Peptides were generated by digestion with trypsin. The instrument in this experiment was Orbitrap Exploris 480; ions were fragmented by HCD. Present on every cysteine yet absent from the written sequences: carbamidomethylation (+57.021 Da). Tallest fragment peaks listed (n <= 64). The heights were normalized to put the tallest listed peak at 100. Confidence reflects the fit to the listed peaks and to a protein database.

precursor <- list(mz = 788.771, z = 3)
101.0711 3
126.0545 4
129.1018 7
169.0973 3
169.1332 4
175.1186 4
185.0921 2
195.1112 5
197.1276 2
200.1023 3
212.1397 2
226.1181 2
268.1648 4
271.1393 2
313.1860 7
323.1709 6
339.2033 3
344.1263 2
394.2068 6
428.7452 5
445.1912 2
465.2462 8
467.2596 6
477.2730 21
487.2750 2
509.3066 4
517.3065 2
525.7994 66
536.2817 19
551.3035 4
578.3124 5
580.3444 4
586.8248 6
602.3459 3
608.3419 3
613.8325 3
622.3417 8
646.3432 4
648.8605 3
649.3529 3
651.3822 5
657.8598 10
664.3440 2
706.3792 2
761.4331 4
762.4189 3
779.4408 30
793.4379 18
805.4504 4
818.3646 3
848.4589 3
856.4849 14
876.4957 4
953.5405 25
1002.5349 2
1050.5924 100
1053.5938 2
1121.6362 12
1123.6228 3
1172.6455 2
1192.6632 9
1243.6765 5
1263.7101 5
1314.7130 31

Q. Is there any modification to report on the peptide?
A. The answer is no.

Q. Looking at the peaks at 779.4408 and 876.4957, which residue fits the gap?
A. The two peaks differ by 97.0549; this matches proline (P), residue mass 97.0528.

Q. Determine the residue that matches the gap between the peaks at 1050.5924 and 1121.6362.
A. The gap equals 71.0438 and corresponds to alanine (A), which has a residue mass of 71.0371.

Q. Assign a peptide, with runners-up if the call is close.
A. PSKPVAAQPPQAAAPPPIEATGLR - 99%

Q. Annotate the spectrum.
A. 175.1186 (y1+); 517.3065 (y5+); 646.3432 (y6+); 856.4849 (y8+); 428.7452 (y8++); 953.5405 (y9+); 477.2730 (y9++); 1050.5924 (y10+); 525.7994 (y10++); 1121.6362 (y11+); 1192.6632 (y12+); 1263.7101 (y13+); 793.4379 (y16++); 185.0921 (b2+); 313.1860 (b3+); 509.3066 (b5+); 580.3444 (b6+); 651.3822 (b7+); 779.4408 (b8+); 876.4957 (b9+); 487.2750 (b10++); 551.3035 (b11++); 1172.6455 (b12+); 586.8248 (b12++); 1243.6765 (b13+); 622.3417 (b13++); 1314.7130 (b14+); 657.8598 (b14++); 706.3792 (b15++); 848.4589 (y17-H2O++); 761.4331 (b8-H2O+); 762.4189 (b8-NH3+); 578.3124 (b12-NH3++); 613.8325 (b13-NH3++); 648.8605 (b14-H2O++); 649.3529 (b14-NH3++); 169.0973 (int(AP)); 169.1332 (int(PV-CO)); 195.1112 (int(PP)); 197.1276 (int(PV)); 200.1023 (int(AQ)); 226.1181 (int(QP)); 268.1648 (int(PVA)); 271.1393 (int(AAQ)); 323.1709 (int(QPP)); 339.2033 (int(PVAA)); 394.2068 (int(AQPP)); 465.2462 (int(PPQAA)); 467.2596 (int(PVAAQ)); 536.2817 (int(PPQAAA)); 101.0711 (imm Q)

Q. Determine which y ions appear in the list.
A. y1, y5, y6, y8, y9, y10, y11, y12, y13 and y16.

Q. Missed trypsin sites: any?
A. No missed sites.

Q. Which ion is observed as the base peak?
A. The ion at m/z 1050.5924 is y10+, corresponding to the last 10 residues (PPPIEATGLR), charge 1+.